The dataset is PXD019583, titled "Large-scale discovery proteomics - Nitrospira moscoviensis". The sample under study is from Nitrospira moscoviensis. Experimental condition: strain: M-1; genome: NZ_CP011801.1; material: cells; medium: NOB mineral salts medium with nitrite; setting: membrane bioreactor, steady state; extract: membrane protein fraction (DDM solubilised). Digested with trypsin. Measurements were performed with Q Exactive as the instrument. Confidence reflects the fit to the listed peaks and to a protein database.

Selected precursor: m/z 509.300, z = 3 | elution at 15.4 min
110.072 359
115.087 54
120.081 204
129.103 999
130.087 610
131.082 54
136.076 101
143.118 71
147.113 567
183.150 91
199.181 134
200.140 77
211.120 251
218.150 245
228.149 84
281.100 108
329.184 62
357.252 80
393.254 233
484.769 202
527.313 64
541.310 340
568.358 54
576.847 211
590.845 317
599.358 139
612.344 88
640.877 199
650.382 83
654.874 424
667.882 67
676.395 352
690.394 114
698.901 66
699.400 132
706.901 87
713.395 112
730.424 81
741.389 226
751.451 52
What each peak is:
129.103 → y1-H2O
130.087 → y1-NH3
147.113 → y1
654.874 → b12 2+
541.310 → b5
590.845 → b11 2+
211.120 → b2-NH3
218.150 → y2
393.254 → y7 2+
741.389 → b7
484.769 → b9 2+
640.877 → y12-H2O 2+
690.394 → b13 2+
713.395 → a7
612.344 → b6
228.149 → b2
200.140 → y2-H2O
329.184 → y3-NH3
Top hit: ARIAEAEARLVQAK - 99%
Share of listed intensity explained: 66%
Cleavages seen: 8 of 13
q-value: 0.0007
Protein's organism: Nitrospira moscoviensis
Order not shown by the fragments: A1-R2, I3-E5, A8-R9, L10-V11